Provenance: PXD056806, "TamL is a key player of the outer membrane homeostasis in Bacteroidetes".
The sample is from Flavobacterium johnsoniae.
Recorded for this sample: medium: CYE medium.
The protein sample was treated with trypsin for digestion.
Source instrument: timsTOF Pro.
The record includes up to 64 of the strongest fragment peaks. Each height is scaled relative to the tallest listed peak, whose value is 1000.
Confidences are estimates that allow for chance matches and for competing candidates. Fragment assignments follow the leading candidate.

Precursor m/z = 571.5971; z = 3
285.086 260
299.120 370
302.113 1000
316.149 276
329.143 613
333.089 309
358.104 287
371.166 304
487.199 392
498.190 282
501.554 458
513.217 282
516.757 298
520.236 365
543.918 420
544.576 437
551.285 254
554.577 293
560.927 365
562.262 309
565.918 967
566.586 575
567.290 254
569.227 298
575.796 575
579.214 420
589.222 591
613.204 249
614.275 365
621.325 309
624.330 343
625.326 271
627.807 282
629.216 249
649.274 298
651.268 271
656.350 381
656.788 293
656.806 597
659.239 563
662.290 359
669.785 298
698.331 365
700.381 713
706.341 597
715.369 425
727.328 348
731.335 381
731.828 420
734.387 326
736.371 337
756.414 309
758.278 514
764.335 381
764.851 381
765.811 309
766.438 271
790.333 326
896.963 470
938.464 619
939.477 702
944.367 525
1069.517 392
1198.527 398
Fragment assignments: 624.330 y5, 938.464 y7, 656.806 y10 2+, 706.341 y11 2+, 302.113 b2, 734.387 y6-H2O, 498.190 b4-NH3, 758.278 b6-NH3, 944.367 b7-NH3, 565.918 precursor-NH3 3+, 329.143 internal DVN
Possible sequences:
1) WDVNMEWQYEGKK [0.90]
Modified residues: none
Calculated mass: 1711.7664 Da
Mass error: +1.8 ppm
Intensity explained: 25%
Bonds covered: 4 of 12
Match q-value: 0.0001
Order not shown by the fragments: W1-D2, N4-E6, W7-Q8, Y9-K13